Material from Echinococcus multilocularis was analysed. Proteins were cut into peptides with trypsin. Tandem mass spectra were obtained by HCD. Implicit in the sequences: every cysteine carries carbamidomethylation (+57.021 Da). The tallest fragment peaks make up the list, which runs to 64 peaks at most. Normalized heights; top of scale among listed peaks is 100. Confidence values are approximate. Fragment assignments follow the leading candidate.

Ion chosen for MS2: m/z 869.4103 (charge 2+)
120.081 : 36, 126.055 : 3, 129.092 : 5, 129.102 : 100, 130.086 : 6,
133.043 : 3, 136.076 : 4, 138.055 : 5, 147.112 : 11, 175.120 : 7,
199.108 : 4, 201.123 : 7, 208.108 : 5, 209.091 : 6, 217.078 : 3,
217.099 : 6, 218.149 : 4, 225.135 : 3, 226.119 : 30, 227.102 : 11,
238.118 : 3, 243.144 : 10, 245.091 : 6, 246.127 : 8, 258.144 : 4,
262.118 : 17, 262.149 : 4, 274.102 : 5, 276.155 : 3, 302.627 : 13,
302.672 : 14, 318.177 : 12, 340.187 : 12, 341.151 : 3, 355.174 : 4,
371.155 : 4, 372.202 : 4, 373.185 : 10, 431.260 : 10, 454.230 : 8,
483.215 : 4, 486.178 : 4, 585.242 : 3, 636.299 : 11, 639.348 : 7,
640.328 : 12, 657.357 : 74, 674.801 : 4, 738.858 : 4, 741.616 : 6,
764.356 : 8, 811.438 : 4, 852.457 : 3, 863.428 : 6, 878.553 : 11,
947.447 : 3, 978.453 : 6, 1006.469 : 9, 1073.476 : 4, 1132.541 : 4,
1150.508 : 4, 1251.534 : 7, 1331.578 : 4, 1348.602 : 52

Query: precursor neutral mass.
1736.806 Da, from (m/z − 1.00728) × 2.

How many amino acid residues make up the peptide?
15 residues.

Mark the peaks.
y(1): 147.112
y(2): 276.155
y(5): 636.299
y(6): 764.356
y(7): 863.428
y(8): 978.453
y(10): 1150.508
y(11): 1251.534
y(12): 1348.602
y(12) 2+: 674.801
y(13) 2+: 738.858
b(2): 262.118
y(1)-H2O: 129.102
y(1)-NH3: 130.086
y(2)-H2O: 258.144
b(2)-NH3: 245.091
b(3)-H2O: 372.202
b(3)-NH3: 373.185
b(12)-H2O: 1331.578
internal TGD: 274.102
internal PTGD: 371.155
internal PTGDD: 486.178
immonium F: 120.081
immonium C(cam): 133.043

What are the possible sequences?
FNKPTGDDVQSCLEK (confidence 99%)